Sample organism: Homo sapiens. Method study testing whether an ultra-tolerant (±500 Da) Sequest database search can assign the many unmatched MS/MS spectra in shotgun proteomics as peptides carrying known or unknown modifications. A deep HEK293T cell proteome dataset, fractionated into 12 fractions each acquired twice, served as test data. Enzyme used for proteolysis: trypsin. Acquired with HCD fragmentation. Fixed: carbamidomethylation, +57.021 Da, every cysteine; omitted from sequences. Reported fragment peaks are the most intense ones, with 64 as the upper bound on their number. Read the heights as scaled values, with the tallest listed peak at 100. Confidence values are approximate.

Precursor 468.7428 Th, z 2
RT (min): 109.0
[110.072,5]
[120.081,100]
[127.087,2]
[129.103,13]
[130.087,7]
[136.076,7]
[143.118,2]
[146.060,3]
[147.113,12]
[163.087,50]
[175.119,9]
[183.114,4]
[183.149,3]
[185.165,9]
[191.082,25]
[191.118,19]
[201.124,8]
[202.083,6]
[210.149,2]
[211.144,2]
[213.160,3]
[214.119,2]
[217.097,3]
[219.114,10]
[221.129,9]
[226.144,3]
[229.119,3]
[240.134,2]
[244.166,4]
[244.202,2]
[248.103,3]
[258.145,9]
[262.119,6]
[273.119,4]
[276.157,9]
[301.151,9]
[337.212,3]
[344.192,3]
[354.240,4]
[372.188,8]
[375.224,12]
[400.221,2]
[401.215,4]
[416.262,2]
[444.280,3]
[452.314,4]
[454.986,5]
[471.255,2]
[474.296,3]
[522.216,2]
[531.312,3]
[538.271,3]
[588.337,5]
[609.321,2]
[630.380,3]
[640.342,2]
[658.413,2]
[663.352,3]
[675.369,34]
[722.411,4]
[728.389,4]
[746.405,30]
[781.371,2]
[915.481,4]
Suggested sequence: (+43.01)-FASNVVEK, very high
Modifications: carbamylation on the N-terminus
Monoisotopic mass: 935.4712 Da
Error: -0.2 ppm
Neutral mass: 935.471 Da
Residues the ladder does not order: none
Peak identities: F immonium (120.081), y1-H2O (129.103), y1-NH3 (130.087), y1 (147.113), a1 (163.087), b1 (191.082), int(VE-CO) (201.124), int(SN) (202.083), int(NV) (214.119), int(VE) (229.119), y2-H2O (258.145), b2 (262.119), int(ASN) (273.119), y2 (276.157), int(SNV) (301.151), int(ASNV) (372.188), y3 (375.224), int(SNVV) (400.221), y4 (474.296), y5 (588.337), y6 (675.369), y7-H2O (728.389), y7 (746.405)